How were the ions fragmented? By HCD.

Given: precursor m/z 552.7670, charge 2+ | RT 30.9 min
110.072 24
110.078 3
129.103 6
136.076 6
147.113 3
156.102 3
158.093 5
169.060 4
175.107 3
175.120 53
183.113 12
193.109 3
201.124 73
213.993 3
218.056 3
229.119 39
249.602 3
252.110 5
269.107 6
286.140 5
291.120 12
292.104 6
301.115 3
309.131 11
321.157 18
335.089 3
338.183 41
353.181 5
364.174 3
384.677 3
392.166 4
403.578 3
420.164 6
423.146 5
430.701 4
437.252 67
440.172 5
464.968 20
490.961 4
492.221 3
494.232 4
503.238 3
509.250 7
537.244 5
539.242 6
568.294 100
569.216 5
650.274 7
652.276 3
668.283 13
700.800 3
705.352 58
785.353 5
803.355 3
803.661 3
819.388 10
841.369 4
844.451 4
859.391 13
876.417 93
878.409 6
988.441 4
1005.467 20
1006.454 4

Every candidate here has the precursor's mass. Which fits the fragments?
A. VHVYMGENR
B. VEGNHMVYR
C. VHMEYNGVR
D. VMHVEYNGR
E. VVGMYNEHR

The answer is B. Matches among the b and y ions: 3 for A, 14 for B, 3 for C, 4 for D and 3 for E.

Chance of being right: 99%
Explained peaks: imm H 110.072 | imm Y 136.076 | y1-NH3 158.093 | y1 175.120 | a2 201.124 | b2 229.119 | internal NH 252.110 | internal HM 269.107 | b3 286.140 | internal EGN 301.115 | internal GNH 309.131 | y2-NH3 321.157 | y2 338.183 | y5(2+) 353.181 | y3 437.252 | internal GNHM 440.172 | y8-H2O(2+) 494.232 | y8(2+) 503.238 | a5 509.250 | b5 537.244 | y4 568.294 | b6-H2O 650.274 | b6 668.283 | y5 705.352 | y6 819.388 | y7-NH3 859.391 | y7 876.417 | y8-NH3 988.441 | y8 1005.467